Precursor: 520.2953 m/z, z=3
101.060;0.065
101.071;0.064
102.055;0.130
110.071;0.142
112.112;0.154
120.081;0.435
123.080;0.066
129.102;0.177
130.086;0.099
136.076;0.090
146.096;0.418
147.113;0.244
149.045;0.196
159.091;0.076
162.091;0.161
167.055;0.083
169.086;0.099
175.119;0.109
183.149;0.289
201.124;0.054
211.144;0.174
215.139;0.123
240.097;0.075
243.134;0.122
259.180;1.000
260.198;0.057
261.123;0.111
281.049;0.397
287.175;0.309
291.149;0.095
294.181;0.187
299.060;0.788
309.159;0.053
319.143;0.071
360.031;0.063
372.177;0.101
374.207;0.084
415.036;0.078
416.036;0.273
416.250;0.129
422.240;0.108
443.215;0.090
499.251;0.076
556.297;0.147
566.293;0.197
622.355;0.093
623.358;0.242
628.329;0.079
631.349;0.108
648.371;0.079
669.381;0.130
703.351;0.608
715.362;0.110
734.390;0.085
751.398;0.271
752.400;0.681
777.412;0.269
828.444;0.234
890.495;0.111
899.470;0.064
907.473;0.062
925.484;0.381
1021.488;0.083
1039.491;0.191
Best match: LEELALLEQPYIK (prob. 90%)
Mods: none; Elemental formula: C73H119N15O22; Mass error: -0.9 ppm; Matched intensity: 17%; Bonds covered: 8 of 12; Residues whose order the peaks leave open: L1-E2, L4-A5, Q9-Y11
Assignments: 147.113 (y1) | 260.198 (y2) | 648.371 (y5) | 777.412 (y6) | 890.495 (y7) | 243.134 (b2) | 372.177 (b3) | 556.297 (b5) | 669.381 (b6) | 129.102 (y1-H2O) | 130.086 (y1-NH3) | 631.349 (y5-NH3) | 215.139 (a2) | 101.071 (Q immonium) | 102.055 (E immonium) | 136.076 (Y immonium)

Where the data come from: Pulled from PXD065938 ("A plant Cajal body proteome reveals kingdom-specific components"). The sample was sourced from Nicotiana benthamiana. Recorded for this sample: material: leaf nuclear fractions and isolated Cajal bodies; extract: fluorescence-activated sorted nuclei and particles, crosslink reversed; method: label-free, Orbitrap Exploris 480, top20 HCD; pooled peak list. The peptides result from digestion with trypsin. Fragments with a clear isotope pattern were recalculated as singly charged ions.